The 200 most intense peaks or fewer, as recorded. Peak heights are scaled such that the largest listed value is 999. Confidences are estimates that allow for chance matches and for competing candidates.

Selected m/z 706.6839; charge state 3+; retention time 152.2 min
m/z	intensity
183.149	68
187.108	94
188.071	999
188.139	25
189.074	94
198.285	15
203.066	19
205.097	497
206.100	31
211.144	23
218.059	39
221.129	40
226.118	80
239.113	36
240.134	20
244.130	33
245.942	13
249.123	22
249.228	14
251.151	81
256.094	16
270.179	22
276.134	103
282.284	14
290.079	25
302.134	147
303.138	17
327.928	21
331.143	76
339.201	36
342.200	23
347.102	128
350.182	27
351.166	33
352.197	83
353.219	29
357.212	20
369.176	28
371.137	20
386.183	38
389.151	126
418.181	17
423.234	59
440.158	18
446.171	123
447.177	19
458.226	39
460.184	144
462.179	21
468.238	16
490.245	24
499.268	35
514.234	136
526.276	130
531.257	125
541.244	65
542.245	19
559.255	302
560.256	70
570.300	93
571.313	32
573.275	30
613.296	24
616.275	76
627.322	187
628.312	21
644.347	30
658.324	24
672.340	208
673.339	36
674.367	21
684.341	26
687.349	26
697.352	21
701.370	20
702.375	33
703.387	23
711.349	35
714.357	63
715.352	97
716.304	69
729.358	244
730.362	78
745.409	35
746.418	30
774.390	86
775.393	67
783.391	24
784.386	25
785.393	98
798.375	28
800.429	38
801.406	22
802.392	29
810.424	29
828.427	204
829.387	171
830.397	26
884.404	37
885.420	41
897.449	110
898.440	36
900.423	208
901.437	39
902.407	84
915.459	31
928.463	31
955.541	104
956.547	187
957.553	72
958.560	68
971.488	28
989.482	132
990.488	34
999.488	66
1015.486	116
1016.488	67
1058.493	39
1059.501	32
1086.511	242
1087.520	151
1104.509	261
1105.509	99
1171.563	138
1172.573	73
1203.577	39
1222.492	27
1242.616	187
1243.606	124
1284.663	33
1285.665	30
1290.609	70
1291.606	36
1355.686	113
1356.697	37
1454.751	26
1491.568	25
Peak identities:
y1 +W	205.097
y2 +A	276.134
y4 +HL	526.276
y5 +T	627.322
y6 +F	774.390
y8 +SQ	989.482
y9 +D	1104.509
y10 +V	1203.577
y11 +S	1290.609
b3 +LGC[Carbamidomethyl]	331.143
b4 +E	460.184
b5 +V	559.255
b6 +L	672.340
b7 +G	729.358
b8 +V	828.427
b9 +S	915.459
y7-17	885.420
b5-18	541.244
b7-18	711.349
b8-18	810.424
b9-18	897.449
a5	531.257
a6	644.347
a8	800.429
internal GVS-18	226.118
internal GVS	244.130
internal VLG	270.179
internal SVD	302.134
internal EVL	342.200
internal GC[Carbamidomethyl]E	347.102
internal THL	352.197
internal LGVS	357.212
internal C[Carbamidomethyl]EV-18	371.137
internal FTH	386.183
internal C[Carbamidomethyl]EV	389.151
internal THLA	423.234
internal GC[Carbamidomethyl]EV	446.171
internal FTHL	499.268
y1 13C	206.100
internal SVD 13C	303.138
internal GC[Carbamidomethyl]EV 13C	447.177
b5-18 13C	542.245
b5 13C	560.256
b6 13C	673.339
b7 13C	730.362
y6 13C	775.393
y8 13C	990.488
y9 13C	1105.509
y11 13C	1291.606
Plausible peptides:
1) LGC[Carbamidomethyl]EVLGVSVDSQFTHLAW [confident]
Elemental formula: C95H144N24O29S | Precursor error: +2.2 ppm | Protein match: Peroxiredoxin-2 (PRDX2, P32119) | Residues the ladder does not order: L1-C3, S12-Q13, H16-L17

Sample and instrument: Organism(s): Homo sapiens. The sample: run type: fraction series; material: cell lysate tryptic digest; method: 2D SCX-RP UHPLC-MS/MS, long gradients; fraction: SCX 20 mM salt step. Fragmented by HCD.